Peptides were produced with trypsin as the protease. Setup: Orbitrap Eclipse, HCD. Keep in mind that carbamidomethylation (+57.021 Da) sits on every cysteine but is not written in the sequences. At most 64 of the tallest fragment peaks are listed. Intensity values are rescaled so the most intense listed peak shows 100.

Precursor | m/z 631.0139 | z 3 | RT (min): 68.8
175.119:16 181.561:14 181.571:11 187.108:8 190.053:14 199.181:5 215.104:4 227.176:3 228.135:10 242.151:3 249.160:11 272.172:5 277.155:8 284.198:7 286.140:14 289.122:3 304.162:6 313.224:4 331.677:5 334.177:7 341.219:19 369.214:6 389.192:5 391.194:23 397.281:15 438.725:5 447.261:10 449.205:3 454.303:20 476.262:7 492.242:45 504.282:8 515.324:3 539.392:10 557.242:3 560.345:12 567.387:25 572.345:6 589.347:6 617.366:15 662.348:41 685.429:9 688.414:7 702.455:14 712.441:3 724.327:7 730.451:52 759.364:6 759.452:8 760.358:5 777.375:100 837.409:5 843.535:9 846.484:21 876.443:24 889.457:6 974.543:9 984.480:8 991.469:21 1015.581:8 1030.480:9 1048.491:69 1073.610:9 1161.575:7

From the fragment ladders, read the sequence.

Taking the precursor at m/z 631.0139 with its charge of 3+, we get a neutral mass of 1890.020 Da.

y-ion series, C-terminus onward, starting at 19.018 (water plus a proton):
y1 175.119: +156.101 = R
y2 304.162: +129.043 = E
y3 391.194: +87.032 = S
y4 492.242: +101.048 = T
y? 662.348: +170.106 = possibly A + V, or G + L/I (order not shown)
y? 777.375: +115.027 = D
y? 876.443: +99.068 = V
y? 991.469: +115.026 = D
y? 1048.491: +57.022 = G
y? 1161.575: +113.084 = L/I
Subtract the last y ion from the whole peptide (MH+): 729.45 = a gap (residues unknown)

b ladder (N-terminus first), start = proton (1.007):
b2 227.176: +226.169 = maybe L/I + L/I
b? 397.281: +170.105 = possibly A + V, or G + L/I (order not shown)
b? 454.303: +57.022 = G
b? 567.387: +113.084 = L/I
b? 730.451: +163.064 = Y
b? 843.535: +113.084 = L/I
b? 1015.581: +172.046 = possibly D + G (order not shown)

What the steps support is <226.169><170.105>GLYLGDVD<170.106>TSER; they leave the rest open. L is written for L/I.

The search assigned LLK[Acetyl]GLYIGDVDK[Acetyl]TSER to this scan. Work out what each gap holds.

LL weighs 226.168, for the gap of 226.169.
K[Acetyl] weighs 170.106, for the gap of 170.105.
K[Acetyl] weighs 170.106, for the gap of 170.106.
The peptide's calculated mass is 1890.010 Da.

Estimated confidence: fairly confident, 90%
Annotated peaks: 175.119 -> y1+; 304.162 -> y2+; 391.194 -> y3+; 492.242 -> y4+; 662.348 -> y5+; 331.677 -> y5++; 777.375 -> y6+; 389.192 -> y6++; 876.443 -> y7+; 438.725 -> y7++; 991.469 -> y8+; 1048.491 -> y9+; 1161.575 -> y10+; 227.176 -> b2+; 397.281 -> b3+; 454.303 -> b4+; 567.387 -> b5+; 284.198 -> b5++; 730.451 -> b6+; 843.535 -> b7+; 1015.581 -> b9+; 759.364 -> y6-H2O+; 1030.480 -> y9-H2O+; 712.441 -> b6-H2O+; 199.181 -> a2+; 539.392 -> a5+; 702.455 -> a6+; 187.108 -> int DV-CO; 215.104 -> int DV; 228.135 -> int K[Acetyl]G; 249.160 -> int LY-CO; 277.155 -> int LY; 286.140 -> int DK[Acetyl]; 334.177 -> int GLY; 341.219 -> int LK[Acetyl]G; 447.261 -> int GLYI; 449.205 -> int YIGD; 504.282 -> int K[Acetyl]GLY